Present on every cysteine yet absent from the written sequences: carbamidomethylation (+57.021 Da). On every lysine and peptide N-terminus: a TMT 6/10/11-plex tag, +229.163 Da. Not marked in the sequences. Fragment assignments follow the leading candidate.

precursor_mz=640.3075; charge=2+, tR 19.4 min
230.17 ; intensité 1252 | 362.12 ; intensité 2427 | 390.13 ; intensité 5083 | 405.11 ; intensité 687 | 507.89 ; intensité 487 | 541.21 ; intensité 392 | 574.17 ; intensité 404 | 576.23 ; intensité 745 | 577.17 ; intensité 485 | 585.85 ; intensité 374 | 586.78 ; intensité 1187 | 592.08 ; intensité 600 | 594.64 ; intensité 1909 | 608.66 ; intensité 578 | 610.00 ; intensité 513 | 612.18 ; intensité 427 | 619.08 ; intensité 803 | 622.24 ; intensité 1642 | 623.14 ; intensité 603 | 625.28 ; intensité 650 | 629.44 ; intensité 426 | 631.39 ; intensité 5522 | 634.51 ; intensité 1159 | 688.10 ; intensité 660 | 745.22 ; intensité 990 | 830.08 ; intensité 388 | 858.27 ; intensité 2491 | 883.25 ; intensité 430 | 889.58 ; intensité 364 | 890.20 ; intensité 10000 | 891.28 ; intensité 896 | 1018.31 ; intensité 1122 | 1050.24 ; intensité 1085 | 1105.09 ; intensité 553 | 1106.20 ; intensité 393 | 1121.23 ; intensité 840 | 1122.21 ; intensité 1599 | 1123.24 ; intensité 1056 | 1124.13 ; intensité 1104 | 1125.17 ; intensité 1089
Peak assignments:
362.12  a1
390.13  b1
405.11  y3-NH3
592.08  y5
631.39  parent-H2O²⁺
745.22  b5
858.27  b6
890.20  y8
891.28  y8+i
1018.31  b7
First choice: CPSNGLCSR
Match probability: 99%
Other candidates: nothing close
PTMs: only the fixed ones
Molecular formula: C47[13C]4H87N16[15N]O17S2
Backbone bonds with an ion: 5 of 8
Order taken from the database: P2-N4, S8-R9

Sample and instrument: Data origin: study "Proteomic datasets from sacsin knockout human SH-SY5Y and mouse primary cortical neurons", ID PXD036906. The sample material stems from Mus musculus. Digest: trypsin. How were the ions fragmented? By CID. Fragment tolerance: 0.5 m/z.